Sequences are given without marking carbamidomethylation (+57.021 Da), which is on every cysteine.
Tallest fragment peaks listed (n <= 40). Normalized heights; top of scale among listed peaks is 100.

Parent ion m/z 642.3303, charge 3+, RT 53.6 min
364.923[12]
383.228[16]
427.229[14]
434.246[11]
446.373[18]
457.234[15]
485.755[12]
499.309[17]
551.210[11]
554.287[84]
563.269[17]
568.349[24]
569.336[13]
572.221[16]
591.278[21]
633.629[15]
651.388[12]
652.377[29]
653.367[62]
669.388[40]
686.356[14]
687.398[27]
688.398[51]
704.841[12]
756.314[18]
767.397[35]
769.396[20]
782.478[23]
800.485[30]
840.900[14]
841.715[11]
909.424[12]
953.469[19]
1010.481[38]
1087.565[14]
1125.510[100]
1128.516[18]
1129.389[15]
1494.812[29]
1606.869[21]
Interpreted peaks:
m/z 554.287: y4
m/z 653.367: y5
m/z 767.397: y6
m/z 953.469: y8
m/z 1010.481: y9
m/z 1125.510: y10
m/z 563.269: y10(2+)
m/z 687.398: b7
m/z 800.485: b8
m/z 1087.565: b11
m/z 686.356: b14(2+)
m/z 704.841: y13-H2O(2+)
m/z 383.228: b4-NH3
m/z 568.349: b6-H2O
m/z 569.336: b6-NH3
m/z 669.388: b7-H2O
m/z 782.478: b8-H2O
Putative IDs:
- KTAVVSTIN(+0.98)GDANVPFYK (high)
Elemental formula: C87H137N21O28; Precursor error: -13.0 ppm; Explained intensity: 58%; Bonds covered: 8 of 17; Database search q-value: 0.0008; Stretches of unproven order: K1-T7, P15-K18

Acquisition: The protein sample was treated with trypsin for digestion. Acquisition was done on timsTOF Pro.